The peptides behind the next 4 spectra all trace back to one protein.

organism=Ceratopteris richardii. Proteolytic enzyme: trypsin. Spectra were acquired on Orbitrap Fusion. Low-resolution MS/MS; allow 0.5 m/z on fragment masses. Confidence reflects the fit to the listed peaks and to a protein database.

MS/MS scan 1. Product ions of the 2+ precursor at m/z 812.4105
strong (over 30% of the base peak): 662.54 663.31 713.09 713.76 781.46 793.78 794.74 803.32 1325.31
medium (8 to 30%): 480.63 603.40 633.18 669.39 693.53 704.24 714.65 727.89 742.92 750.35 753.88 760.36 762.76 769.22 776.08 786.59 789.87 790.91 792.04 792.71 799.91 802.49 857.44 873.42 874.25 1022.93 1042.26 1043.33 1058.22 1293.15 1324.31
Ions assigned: {"y_6": 769.22, "y_9 +DSA": 1042.26, "y_12++ +PNA": 663.31, "y_13++ +T": 713.76, "a_7": 669.39, "prec-H2O++": 803.32}
Suggested sequence: VVTPNADSAHWDLAK [99%]

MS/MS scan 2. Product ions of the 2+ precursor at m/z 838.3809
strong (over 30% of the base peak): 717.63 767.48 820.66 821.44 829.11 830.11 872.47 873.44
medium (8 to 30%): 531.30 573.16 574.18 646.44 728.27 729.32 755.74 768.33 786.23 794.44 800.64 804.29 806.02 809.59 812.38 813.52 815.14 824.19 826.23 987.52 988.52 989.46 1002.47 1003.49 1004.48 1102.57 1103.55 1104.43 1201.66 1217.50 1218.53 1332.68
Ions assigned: {"y_5": 531.30, "y_6 +D": 646.44, "y_8 +PE": 872.47, "y_9 +D": 987.52, "y_10 +D": 1102.57, "y_11 +D": 1217.50, "y_12 +D": 1332.68, "y_13++ +T": 717.63, "b_7": 804.29, "b_7-H2O": 786.23, "prec-H2O++": 829.11, "y_8 isotope": 873.44, "y_9 isotope": 988.52, "y_10 isotope": 1103.55}
Suggested sequence: ELTDDDDPEDGTLLK [99%]

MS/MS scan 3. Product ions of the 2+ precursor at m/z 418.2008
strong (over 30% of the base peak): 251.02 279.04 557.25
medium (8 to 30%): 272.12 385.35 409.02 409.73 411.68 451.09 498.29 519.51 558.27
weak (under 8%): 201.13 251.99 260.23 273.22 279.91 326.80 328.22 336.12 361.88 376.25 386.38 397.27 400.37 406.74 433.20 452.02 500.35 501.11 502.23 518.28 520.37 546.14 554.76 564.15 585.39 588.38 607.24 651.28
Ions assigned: {"y_2 +PR": 272.12, "y_3 +I": 385.35, "y_5 +GD": 557.25, "b_2 +DY": 279.04, "b_3 +G": 336.12, "b_4 +D": 451.09, "b_5 +I": 564.15, "b_5-H2O": 546.14, "a_2": 251.02, "prec-H2O++": 409.02, "y_3 isotope": 386.38, "b_4 isotope": 452.02, "y_5 isotope": 558.27}
Suggested sequence: DYGDIPR [98%]

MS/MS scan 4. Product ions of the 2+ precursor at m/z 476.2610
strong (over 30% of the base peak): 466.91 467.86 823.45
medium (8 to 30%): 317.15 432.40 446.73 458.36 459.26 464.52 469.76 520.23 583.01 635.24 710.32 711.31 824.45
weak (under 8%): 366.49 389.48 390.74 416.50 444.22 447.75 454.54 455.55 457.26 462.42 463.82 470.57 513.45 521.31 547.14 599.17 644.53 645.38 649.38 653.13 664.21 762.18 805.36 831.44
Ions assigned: {"y_3 +GLK": 317.15, "y_4 +D": 432.40, "y_5 +D": 547.14, "y_6 +Y": 710.32, "y_7 +L": 823.45, "b_4": 520.23, "b_5 +D": 635.24, "prec-H2O++": 466.91, "b_4 isotope": 521.31, "y_6 isotope": 711.31, "y_7 isotope": 824.45}
Suggested sequence: KLYDDGLK [99%]

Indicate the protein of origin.
Lipoxygenase (KP509_04G079300, A0A8T2UUN2).

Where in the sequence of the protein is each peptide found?
DYGDIPR (154-160), KLYDDGLK (310-317), ELTDDDDPEDGTLLK (345-359), VVTPNADSAHWDLAK (500-514).

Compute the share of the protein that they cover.
The sequence coverage is 45 of 871 residues, equal to 5%.